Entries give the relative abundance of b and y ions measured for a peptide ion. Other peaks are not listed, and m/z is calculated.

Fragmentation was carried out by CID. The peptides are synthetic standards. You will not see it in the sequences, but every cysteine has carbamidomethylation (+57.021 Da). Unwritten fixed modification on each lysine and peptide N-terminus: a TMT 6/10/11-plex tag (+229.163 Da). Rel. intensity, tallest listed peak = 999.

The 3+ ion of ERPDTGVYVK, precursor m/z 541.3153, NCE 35
258.16, 40 b2^2+;
359.21, 30 b1;
364.20, 999 b4^2+;
376.28, 280 y1;
414.72, 30 b5^2+;
443.24, 90 b6^2+;
475.34, 240 y2;
492.77, 90 b7^2+;
505.79, 20 y7^2+;
515.31, 20 b2;
574.30, 170 b8^2+;
623.84, 100 b9^2+;
632.37, 70 y9^2+;
638.41, 280 y3;
727.39, 30 b4;
737.48, 30 y4;
794.50, 70 y5;
885.46, 20 b6;
895.55, 260 y6;
984.53, 30 b7;
1107.62, 20 y8;
1147.59, 20 b8;
1246.66, 10 b9

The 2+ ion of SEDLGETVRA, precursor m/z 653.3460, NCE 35
317.20, 30 b1;
345.22, 10 y3;
446.24, 280 b2;
561.27, 999 b3;
575.31, 30 y5;
608.82, 370 b9^2+;
632.34, 70 y6;
674.36, 150 b4;
731.38, 90 b5;
745.42, 899 y7;
860.42, 390 b6;
961.47, 90 b7;
989.49, 40 y9;
1060.54, 40 b8

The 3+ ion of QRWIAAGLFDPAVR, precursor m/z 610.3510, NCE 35
442.28, 350 y4;
442.77, 90 b5^2+;
506.80, 20 b7^2+;
563.34, 20 b8^2+;
636.87, 20 b9^2+;
658.36, 10 y12^2+;
694.39, 999 b10^2+;
778.43, 30 b12^2+;
827.97, 20 b13^2+

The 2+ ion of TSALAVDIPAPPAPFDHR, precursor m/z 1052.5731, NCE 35
312.18, 100 y2;
331.22, 20 b1;
418.25, 30 b2;
489.29, 90 b3;
574.27, 20 y4;
602.37, 160 b4;
671.33, 50 y5;
673.41, 220 b5;
742.36, 10 y6;
772.48, 160 b6;
839.42, 20 y7;
887.50, 999 b7;
936.47, 290 y8;
1000.59, 450 b8;
1007.51, 110 y9;
1097.64, 30 b9;
1104.56, 490 y10;
1168.68, 190 b10;
1217.64, 519 y11;
1332.67, 120 y12;
1431.74, 60 y13;
1433.82, 30 b13;
1502.78, 70 y14;
1615.86, 20 y15;
1773.93, 10 y17;
1792.97, 90 b16;
1930.03, 20 b17

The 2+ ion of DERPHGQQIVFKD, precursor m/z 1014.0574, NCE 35
345.20, 50 b1;
474.24, 50 b2;
491.30, 20 y2;
589.30, 30 b8^2+;
630.34, 50 b3;
638.37, 40 y3;
645.84, 30 b9^2+;
650.86, 10 y9^2+;
695.38, 30 b10^2+;
737.44, 20 y4;
768.91, 40 b11^2+;
777.44, 100 y11^2+;
841.96, 999 y12^2+;
850.52, 230 y5;
864.45, 20 b5;
921.47, 20 b6;
947.54, 290 b12^2+;
978.58, 50 y6;
1163.66, 20 y8;
1177.59, 20 b8;
1290.68, 30 b9;
1300.72, 20 y9;
1389.74, 30 b10;
1397.77, 70 y10;
1536.81, 20 b11;
1553.88, 30 y11;
1682.92, 50 y12

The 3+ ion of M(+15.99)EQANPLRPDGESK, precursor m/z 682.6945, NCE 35
593.32, 200 b8^2+;
649.37, 999 y4;
699.36, 599 b10^2+;
835.90, 200 b13^2+;
861.45, 400 y6

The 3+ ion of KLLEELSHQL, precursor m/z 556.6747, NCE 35
242.63, 182 y4^2+;
260.16, 61 y2;
294.22, 30 b1^2+;
350.76, 30 b2^2+;
397.22, 30 y3;
407.30, 91 b3^2+;
471.82, 121 b4^2+;
536.34, 212 b5^2+;
541.30, 61 y9^2+;
592.89, 242 b6^2+;
636.40, 696 b7^2+;
704.93, 999 b8^2+;
1271.80, 61 b7

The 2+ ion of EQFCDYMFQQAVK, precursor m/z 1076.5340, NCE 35
359.21, 80 b1;
376.28, 230 y1;
475.34, 130 y2;
487.27, 120 b2;
546.38, 130 y3;
634.34, 90 b3;
674.44, 100 y4;
794.37, 80 b4;
802.50, 90 y5;
897.43, 30 y12^2+;
909.40, 999 b5;
949.57, 210 y6;
1080.61, 20 y7;
1203.50, 270 b7;
1243.67, 589 y8;
1350.57, 150 b8;
1358.70, 90 y9;
1478.63, 150 b9;
1518.73, 100 y10;
1606.69, 110 b10;
1665.80, 70 y11;
1677.72, 130 b11;
1776.79, 210 b12;
1793.86, 40 y12